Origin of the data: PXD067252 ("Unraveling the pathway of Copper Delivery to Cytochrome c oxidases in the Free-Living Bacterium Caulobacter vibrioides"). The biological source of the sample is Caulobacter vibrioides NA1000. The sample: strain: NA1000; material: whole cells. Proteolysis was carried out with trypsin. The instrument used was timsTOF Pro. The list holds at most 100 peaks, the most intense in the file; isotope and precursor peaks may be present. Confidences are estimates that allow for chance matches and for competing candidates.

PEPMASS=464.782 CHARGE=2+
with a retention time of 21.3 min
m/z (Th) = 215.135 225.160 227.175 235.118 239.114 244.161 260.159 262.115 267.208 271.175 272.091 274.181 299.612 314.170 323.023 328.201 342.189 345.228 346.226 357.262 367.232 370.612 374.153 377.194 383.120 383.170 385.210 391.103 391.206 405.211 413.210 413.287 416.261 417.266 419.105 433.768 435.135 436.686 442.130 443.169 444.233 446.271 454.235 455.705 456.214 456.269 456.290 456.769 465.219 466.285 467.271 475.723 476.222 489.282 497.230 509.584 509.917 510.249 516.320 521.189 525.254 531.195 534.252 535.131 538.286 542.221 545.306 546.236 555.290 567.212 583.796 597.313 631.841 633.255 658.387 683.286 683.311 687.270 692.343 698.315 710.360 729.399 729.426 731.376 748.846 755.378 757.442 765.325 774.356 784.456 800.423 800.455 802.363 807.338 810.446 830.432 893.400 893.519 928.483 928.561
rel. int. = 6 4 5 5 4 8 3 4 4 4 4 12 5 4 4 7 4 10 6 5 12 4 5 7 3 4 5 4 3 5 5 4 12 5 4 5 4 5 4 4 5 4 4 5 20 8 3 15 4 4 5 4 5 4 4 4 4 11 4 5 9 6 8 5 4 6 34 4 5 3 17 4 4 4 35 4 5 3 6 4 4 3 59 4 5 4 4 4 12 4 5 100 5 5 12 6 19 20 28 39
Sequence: KAALEALGR
Conf.: very high
Could also be: none
Mods: none | Elemental formula: C40H73N13O12 | Monoisotopic mass: 927.5502 Da | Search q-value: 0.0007 | From protein: Microsomal dipeptidase (CCNA_02832, A0A0H3CAT8) | Protein positions: 300-308 | Protein's organism: Caulobacter vibrioides | Measured neutral mass: 927.549 Da | Stretches of unproven order: L7-R9
What each peak is:
271.175 → b3
314.170 → int(ALE)
328.201 → y3-NH3
345.228 → y3
367.232 → b4-NH3
385.210 → int(AALE)
416.261 → y4
417.266 → y4 M+1
456.269 → prec-NH3++
545.306 → y5
658.387 → y6
729.426 → y7
800.455 → y8
928.561 → prec